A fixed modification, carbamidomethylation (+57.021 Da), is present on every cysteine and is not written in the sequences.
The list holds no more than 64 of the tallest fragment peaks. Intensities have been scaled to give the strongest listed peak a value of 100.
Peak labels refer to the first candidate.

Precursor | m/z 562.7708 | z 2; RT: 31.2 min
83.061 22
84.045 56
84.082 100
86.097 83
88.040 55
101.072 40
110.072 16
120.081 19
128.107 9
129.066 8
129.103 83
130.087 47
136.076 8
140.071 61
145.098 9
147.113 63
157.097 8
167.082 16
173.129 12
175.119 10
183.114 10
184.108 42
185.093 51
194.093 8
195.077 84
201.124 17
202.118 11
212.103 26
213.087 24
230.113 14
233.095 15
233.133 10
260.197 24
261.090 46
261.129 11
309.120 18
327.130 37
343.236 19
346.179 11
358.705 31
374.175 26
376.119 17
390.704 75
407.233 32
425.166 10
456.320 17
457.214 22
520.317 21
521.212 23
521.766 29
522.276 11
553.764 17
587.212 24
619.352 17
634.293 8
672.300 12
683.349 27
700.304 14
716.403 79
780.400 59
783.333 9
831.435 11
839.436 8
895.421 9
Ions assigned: 84.045 = immonium Q-NH3; 84.082 = immonium K-NH3; 86.097 = immonium L/I; 88.040 = immonium D; 101.072 = a1; 129.103 = y1-H2O; 130.087 = y1-NH3; 147.113 = y1; 202.118 = a2; 212.103 = b2-H2O; 213.087 = b2-NH3; 230.113 = b2; 260.197 = y2; 327.130 = b3-H2O; 343.236 = y3-CH4SO; 358.705 = y6-CH4SO^2; 374.175 = int(PM(+31.99)I); 376.119 = int(DPM(+31.99)); 390.704 = y6^2; 407.233 = y3; 425.166 = b4-NH3; 456.320 = y4-CH4SO; 520.317 = y4; 521.212 = int(PM(+31.99)IM(+15.99)); 553.764 = parent-H2O^2; 587.212 = b5-H2O; 619.352 = y5-CH4SO; 634.293 = int(PM(+31.99)IM(+15.99)L); 683.349 = y5; 700.304 = b6-H2O; 716.403 = y6-CH4SO; 780.400 = y6; 895.421 = y7
Proposed peptide: QTDPM(+31.99)IM(+15.99)LK
Chance of being right: 90%
Other candidates: none
Mods: dioxidation on M5 and oxidation on M7 | Formula: C46H81N11O17S2 | Monoisotopic mass: 1123.5253 Da | Precursor error: +1.5 ppm | Protein: WD40 repeat-containing protein SMU1 (SMU1, Q2TAY7) | Protein positions: 99-107

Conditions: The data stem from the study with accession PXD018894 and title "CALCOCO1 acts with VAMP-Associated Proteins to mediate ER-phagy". Sample organism: Homo sapiens. Experimental condition: strain: Flp-In T-REx HEK293; material: cell lysate; genotype: stable expression of EGFP-CALCOCO1; treatment: bait: EGFP-CALCOCO1; extract: GFP immunoprecipitate. Digestion enzyme: trypsin. The measurements used Q Exactive as the mass spectrometer and HCD for fragmentation.